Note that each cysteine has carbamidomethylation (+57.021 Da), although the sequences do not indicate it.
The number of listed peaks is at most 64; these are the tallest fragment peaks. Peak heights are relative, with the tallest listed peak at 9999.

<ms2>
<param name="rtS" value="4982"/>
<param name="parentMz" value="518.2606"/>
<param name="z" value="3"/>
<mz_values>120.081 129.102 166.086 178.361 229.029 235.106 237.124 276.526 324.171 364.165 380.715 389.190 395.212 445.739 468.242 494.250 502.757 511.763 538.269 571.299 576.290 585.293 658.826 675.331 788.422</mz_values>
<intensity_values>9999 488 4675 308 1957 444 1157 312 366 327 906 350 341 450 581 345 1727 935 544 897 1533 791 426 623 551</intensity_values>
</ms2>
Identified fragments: {"y1": 166.086, "y2": 237.124, "b5": 538.269, "b6": 675.331, "b7": 788.422, "b8++": 468.242, "b9++": 511.763, "b10++": 585.293, "b11++": 658.826, "b9-H2O++": 502.757, "b10-H2O++": 576.290, "FS internal": 235.106, "immonium F": 120.081}
Interpretation: KSGQHHIFSFFAF
Assignment confidence: 0.99
Also possible: nothing close
Formula: C76H101N19O17 | Monoisotopic mass: 1551.7623 Da | Precursor mass error: -1.5 ppm | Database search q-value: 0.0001 | Source protein: Ankyrin-2 (ANK2, Q01484) | Residues: 1394-1406 | Measured neutral mass: 1551.760 Da | Stretches of unproven order: K1-H5

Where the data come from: Derived from Homo sapiens. Sample details: material: frontal cortex; clinical group: Alzheimer's disease. Protein cleavage by Lys-N. Instrument used: Orbitrap Eclipse. Fragmentation used: HCD.